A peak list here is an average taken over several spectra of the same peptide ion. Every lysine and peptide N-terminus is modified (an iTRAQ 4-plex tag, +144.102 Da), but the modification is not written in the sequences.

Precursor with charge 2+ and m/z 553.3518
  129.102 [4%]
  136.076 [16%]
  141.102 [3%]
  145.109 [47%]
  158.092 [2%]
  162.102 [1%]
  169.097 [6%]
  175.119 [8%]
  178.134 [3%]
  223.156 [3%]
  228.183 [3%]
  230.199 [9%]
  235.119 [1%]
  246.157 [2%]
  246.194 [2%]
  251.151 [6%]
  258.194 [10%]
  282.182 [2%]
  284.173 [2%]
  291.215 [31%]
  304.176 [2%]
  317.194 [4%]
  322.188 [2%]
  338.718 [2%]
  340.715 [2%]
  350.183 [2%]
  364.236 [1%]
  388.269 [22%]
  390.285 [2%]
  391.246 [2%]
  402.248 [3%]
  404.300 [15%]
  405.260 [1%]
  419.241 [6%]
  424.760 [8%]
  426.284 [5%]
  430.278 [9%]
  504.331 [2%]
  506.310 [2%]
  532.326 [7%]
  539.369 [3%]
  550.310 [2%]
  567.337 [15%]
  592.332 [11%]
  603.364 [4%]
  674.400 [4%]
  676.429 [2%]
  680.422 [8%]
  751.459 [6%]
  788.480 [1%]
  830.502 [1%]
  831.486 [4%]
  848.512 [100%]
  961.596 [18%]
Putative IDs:
#1 LPALHIAAR (99%)
Mods: only the fixed ones
Formula: C48[13C]3H88N15[15N]O11
Calculated mass: 1104.6889 Da
Backbone bonds with an ion: 8 of 8
Residues the ladder does not order: none
Fragment annotation: 175.119: y1+, 246.157: y2+, 317.194: y3+, 430.278: y4+, 567.337: y5+, 284.173: y5++, 680.422: y6+, 340.715: y6++, 751.459: y7+, 848.512: y8+, 424.760: y8++, 258.194: b1+, 426.284: b3+, 539.369: b4+, 676.429: b5+, 338.718: b5++, 158.092: y1-NH3+, 550.310: y5-NH3+, 831.486: y8-NH3+, 230.199: a1+, 141.102: PA-CO internal, 169.097: PA internal, 223.156: LH-CO internal, 251.151: LH internal, 282.182: PAL internal, 322.188: ALH internal, 364.236: LHI internal, 419.241: PALH internal, 532.326: PALHI internal, 603.364: PALHIA internal, 145.109: intact tag

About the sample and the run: Species: Plasmodium falciparum. The fragmentation method was HCD.